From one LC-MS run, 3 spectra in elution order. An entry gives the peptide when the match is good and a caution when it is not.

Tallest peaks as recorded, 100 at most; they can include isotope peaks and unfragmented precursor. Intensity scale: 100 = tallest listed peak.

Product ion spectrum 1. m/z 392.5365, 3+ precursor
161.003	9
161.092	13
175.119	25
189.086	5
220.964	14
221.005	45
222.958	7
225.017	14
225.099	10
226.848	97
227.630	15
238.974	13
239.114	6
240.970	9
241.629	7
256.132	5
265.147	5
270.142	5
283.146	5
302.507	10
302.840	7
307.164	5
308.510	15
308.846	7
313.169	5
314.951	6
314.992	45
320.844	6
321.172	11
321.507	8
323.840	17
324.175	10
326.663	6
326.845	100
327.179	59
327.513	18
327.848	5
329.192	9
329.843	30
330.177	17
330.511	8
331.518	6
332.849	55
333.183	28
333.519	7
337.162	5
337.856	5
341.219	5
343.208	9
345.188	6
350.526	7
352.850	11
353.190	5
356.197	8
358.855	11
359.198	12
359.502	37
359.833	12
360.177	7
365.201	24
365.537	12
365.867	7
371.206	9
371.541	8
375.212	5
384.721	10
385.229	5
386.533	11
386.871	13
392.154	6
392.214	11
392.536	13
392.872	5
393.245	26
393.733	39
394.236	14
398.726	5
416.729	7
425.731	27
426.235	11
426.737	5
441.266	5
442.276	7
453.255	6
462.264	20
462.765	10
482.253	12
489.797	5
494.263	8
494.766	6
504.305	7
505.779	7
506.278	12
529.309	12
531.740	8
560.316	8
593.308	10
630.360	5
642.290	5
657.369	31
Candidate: RTSHTSIM[Oxidation]AR
P(correct): 50%
Lower-ranked matches: none in contention
Observed mass: 1174.588 Da
Matched peaks: [(175.119, "y1"), (392.536, "p³⁺"), (386.871, "p-H2O³⁺ M+1"), (482.253, "b4"), (506.278, "y4"), (529.309, "y5-CH4SO"), (386.533, "p-H2O³⁺"), (593.308, "y5"), (371.206, "p-CH4SO³⁺"), (371.541, "p-CH4SO³⁺ M+1"), (241.629, "b4²⁺"), (326.663, "b6-H2O²⁺"), (345.188, "b3"), (630.360, "y6-CH4SO"), (392.872, "p³⁺ M+1"), (283.146, "b5-H2O²⁺")]

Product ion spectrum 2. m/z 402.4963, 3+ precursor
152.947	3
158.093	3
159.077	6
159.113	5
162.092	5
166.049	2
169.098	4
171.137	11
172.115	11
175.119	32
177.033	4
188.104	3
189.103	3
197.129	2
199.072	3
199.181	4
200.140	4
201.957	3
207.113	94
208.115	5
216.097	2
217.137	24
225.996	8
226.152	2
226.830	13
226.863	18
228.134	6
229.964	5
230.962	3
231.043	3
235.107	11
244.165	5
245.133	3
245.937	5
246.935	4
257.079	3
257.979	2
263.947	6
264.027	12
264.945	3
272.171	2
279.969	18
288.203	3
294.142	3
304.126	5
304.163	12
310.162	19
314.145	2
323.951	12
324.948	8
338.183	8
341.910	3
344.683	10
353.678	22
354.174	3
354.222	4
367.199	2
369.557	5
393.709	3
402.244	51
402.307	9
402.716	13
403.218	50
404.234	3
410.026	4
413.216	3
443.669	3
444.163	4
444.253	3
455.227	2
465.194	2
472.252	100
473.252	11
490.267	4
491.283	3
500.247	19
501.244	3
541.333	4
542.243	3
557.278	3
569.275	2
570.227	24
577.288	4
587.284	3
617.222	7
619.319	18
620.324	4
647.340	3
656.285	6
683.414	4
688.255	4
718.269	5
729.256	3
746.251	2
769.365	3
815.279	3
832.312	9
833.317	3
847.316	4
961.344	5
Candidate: MLNTC[Glutathione]YR
P(correct): 40%
Lower-ranked matches: none in contention
Observed mass: 1204.467 Da
Matched peaks: [(175.119, "y1"), (217.137, "a2"), (338.183, "y2"), (961.344, "y5"), (847.316, "y4"), (158.093, "y1-NH3"), (245.133, "b2"), (746.251, "y3")]

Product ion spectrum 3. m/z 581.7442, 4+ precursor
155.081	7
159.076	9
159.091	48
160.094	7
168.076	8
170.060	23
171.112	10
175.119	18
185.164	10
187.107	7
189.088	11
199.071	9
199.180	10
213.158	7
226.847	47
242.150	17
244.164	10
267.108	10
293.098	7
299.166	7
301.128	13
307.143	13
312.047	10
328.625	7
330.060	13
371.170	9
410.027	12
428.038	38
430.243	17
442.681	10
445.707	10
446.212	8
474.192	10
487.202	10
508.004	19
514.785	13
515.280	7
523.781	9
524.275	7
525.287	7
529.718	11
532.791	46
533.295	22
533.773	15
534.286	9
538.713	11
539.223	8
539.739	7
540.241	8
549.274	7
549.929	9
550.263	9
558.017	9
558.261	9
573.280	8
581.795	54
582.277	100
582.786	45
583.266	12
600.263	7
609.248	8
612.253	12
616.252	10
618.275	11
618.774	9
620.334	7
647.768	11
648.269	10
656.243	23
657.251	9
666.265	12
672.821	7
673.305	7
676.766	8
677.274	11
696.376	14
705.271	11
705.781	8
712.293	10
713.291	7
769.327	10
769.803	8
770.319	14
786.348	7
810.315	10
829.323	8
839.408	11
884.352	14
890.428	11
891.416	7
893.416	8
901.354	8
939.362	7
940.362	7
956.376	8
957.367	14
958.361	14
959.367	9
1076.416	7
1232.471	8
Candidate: WYHEGLDAFEHTC[Glutathione]PTGR
P(correct): 75%
Lower-ranked matches: none in contention
Observed mass: 2322.948 Da
Matched peaks: [(159.091, "imm(W)"), (175.119, "y1"), (430.243, "y4"), (538.713, "y7²⁺"), (677.274, "y9²⁺ M+1"), (529.718, "y7-H2O²⁺"), (712.293, "y10²⁺"), (487.202, "b3"), (616.252, "b4"), (676.766, "y9²⁺"), (769.803, "y11²⁺"), (940.362, "y6 M+1"), (1076.416, "y7"), (786.348, "b6"), (939.362, "y6"), (160.094, "imm(W) M+1")]

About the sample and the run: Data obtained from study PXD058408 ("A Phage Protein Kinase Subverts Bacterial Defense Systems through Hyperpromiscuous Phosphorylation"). Sample origin: Escherichia coli. Recorded for this sample: material: cells. Peptides were produced with trypsin as the protease. The fragments were produced by HCD.